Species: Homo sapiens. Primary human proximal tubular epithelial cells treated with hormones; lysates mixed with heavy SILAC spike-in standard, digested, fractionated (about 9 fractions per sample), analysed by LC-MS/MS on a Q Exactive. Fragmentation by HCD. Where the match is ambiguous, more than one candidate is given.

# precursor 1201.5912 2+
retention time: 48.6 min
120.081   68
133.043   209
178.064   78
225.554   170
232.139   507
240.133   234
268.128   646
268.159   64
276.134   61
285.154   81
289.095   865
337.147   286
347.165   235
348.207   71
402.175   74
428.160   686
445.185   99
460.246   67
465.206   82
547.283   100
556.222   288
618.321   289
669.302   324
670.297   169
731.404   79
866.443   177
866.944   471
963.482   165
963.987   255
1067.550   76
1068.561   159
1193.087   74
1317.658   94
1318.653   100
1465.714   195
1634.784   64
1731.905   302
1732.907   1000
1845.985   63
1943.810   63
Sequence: (+42.01)-QVC(+57.02)QLPGLFSYAQHIASIDGR (0.90)
PTMs: acetylation on the N-terminus and carbamidomethylation on C3; Theoretical neutral mass: 2401.1849 Da; Precursor error: -7.1 ppm; Matched intensity: 32%; Bond coverage: 9 of 20; Protein: Mitochondrial carrier homolog 2 (MTCH2, Q9Y6C9); Measured neutral mass: 2401.168 Da; Stretches of unproven order: Q1-L5, P6-F9, S10-Y11, A12-H14, G20-R21
Identified fragments: [(232.139, "y(2) +GR"), (347.165, "y(3) +D"), (460.246, "y(4) +I"), (547.283, "y(5) +S"), (618.321, "y(6) +A"), (731.404, "y(7) +I"), (1067.550, "y(10) +AQH"), (1317.658, "y(12) +SY"), (1731.905, "y(16)"), (866.443, "y(16)(2+)"), (963.482, "b(17)-NH3(2+)"), (402.175, "a(3)"), (1193.087, "prec-NH3(2+)"), (120.081, "Imm-F"), (133.043, "Imm-C(cam)"), (963.987, "b(17)-NH3(2+) isotope"), (1318.653, "y(12) isotope")]